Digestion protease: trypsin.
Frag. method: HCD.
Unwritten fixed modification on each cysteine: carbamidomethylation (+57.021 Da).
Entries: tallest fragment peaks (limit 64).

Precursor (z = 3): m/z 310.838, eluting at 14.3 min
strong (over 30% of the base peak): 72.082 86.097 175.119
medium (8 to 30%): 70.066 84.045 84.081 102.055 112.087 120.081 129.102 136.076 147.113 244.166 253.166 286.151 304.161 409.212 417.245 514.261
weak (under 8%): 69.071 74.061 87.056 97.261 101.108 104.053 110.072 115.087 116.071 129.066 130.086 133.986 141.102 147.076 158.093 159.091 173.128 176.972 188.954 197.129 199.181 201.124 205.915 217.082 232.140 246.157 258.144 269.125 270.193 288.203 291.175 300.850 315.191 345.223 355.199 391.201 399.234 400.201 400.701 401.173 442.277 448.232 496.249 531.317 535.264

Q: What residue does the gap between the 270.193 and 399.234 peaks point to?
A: The separation is 129.041, consistent with glutamate (E) at residue mass 129.043.

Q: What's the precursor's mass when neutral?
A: Taking the proton mass 1.00728 off the m/z and then multiplying by 3 gives 929.492 Da.

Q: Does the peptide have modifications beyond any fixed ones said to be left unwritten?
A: No modifications to list.

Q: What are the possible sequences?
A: LREDLER (highly likely)

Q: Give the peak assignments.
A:
mz,ion
175.119,y1
304.161,y2
417.245,y3
409.212,y6 2+
270.193,b2
399.234,b3
514.261,b4
158.093,y1-NH3
286.151,y2-H2O
400.701,y6-NH3 2+
253.166,b2-NH3
496.249,b4-H2O
84.045,Imm-E-H2O
86.097,Imm-L/I
102.055,Imm-E
112.087,Imm-R-NH3

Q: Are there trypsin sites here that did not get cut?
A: The number of missed sites is 1: after R2.